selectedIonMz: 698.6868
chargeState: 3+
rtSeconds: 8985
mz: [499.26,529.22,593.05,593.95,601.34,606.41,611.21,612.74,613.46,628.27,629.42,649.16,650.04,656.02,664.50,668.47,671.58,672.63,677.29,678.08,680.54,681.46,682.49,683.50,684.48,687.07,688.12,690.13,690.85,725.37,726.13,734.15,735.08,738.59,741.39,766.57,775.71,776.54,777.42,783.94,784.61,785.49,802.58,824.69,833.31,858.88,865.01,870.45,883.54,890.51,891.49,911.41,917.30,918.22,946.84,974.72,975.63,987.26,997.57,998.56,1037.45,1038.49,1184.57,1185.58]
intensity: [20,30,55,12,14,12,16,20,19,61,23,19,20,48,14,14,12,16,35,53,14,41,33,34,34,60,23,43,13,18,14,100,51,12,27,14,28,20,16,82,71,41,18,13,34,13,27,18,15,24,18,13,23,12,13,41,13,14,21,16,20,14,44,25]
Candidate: DANEVVLENLNVTYEMIK
Chance of being right: 99%
Chemical formula: C91H148N22O32S
Theoretical neutral mass: 2093.0351 Da
Precursor mass error: +1.7 ppm
Intensity explained: 37%
Order not fixed by the main ion series: D1-E4, N9-L10, Y14-I17
Peak assignments:
b5 529.22
b11++ 606.41
y10++ 612.74
b6 628.27
b6 isotope 629.42
b12++ 656.02
y11++ 677.29
y5 683.50
y12++ 734.15
b7 741.39
y6 784.61
y6 isotope 785.49
y14++ 833.31
b8 870.45
y7 883.54
b17++ 974.72
y8 997.57
y8 isotope 998.56

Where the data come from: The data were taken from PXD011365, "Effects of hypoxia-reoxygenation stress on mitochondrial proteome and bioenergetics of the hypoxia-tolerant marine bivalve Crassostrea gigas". Organism of origin: Magallana gigas. The sample: material: gill mitochondria; extract: phosphoprotein-enriched mitochondrial proteins. Protease used: trypsin. Note that fragmentation was by CID. The fragment scans are low resolution (about ±0.5 m/z).